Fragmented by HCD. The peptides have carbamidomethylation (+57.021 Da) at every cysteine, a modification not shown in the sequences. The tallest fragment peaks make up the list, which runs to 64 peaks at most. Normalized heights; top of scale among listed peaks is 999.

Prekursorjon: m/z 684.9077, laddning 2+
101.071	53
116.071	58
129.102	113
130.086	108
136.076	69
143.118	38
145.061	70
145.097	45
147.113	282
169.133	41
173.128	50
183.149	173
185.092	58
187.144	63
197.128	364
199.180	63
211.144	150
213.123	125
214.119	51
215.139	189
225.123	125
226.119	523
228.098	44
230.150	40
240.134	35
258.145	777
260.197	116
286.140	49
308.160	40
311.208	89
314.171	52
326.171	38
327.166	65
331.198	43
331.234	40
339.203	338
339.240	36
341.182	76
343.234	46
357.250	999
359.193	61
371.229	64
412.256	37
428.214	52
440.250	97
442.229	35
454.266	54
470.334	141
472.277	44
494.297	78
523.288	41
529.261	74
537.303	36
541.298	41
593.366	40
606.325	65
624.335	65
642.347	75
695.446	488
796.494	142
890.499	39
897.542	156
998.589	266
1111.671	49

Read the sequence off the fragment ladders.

The precursor appears at m/z 684.9077 with charge 2+; its neutral mass is 1367.801 Da.

The y-ion series, read from the C-terminus, with a start of 19.018 (water plus a proton):
y1 147.113: +128.095 = K
y2 260.197: +113.084 = L/I
y3 357.250: +97.053 = P
y4 470.334: +113.084 = L/I
y6 695.446: +225.112 = a gap (could be P + Q, in either order)
y7 796.494: +101.048 = T
y8 897.542: +101.048 = T
y9 998.589: +101.047 = T
y10 1111.671: +113.082 = L/I
What is left from the last y ion to MH+: 257.14 = a gap (could be E + K, or R + T, in either order)

b series (read from the N-terminus; start 1.007, a proton):
b2 145.061: +144.054 = a gap (could be G + S, in either order)
b3 258.145: +113.084 = L/I
b4 371.229: +113.084 = L/I
b5 472.277: +101.048 = T

The steps fix <gap 144.054>LLTTT<gap 225.112>LPLK, where a mass stands for residues that they leave open. Any L could be I.

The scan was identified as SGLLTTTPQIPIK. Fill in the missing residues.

The gap of 144.054 is SG, calculated 144.053.
The gap of 225.112 is PQ, calculated 225.111.
Total: 1367.802 Da calculated, 1367.801 Da from the precursor.

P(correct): 99%
Explained peaks:
ion	m/z
imm. Q	101.071
y_1-H2O	129.102
y_1-NH3	130.086
b_2	145.061
y_1	147.113
internal IP-CO	183.149
internal LT-CO	187.144
internal LT-H2O	197.128
internal IP	211.144
internal LT	215.139
internal PQ	226.119
a_3	230.150
b_3-H2O	240.134
b_3	258.145
y_2	260.197
internal TPQ	327.166
internal PQI	339.203
y_3-H2O	339.240
a_4	343.234
y_3	357.250
b_4	371.229
internal TTPQ	428.214
internal TPQI	440.250
b_5-H2O	454.266
y_4	470.334
b_5	472.277
y_6	695.446
y_7	796.494
y_8	897.542
y_9	998.589
y_10	1111.671